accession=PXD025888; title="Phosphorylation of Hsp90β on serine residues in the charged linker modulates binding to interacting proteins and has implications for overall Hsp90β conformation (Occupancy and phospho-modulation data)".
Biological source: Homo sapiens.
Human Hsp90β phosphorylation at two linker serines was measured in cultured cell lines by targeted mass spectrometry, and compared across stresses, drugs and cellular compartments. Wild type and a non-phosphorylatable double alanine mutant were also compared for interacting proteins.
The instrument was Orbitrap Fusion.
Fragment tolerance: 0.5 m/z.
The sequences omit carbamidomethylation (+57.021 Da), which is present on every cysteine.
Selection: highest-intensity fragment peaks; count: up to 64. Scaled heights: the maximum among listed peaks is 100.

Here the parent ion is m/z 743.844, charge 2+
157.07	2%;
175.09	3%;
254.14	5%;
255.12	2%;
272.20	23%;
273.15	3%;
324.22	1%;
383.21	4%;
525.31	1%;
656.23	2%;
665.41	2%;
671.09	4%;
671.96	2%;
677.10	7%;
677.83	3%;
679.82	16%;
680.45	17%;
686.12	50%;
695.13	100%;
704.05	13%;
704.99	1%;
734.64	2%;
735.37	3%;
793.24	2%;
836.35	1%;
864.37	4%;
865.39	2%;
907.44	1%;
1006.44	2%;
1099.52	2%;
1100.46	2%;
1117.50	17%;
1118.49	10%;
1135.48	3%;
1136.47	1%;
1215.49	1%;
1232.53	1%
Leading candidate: no reliable match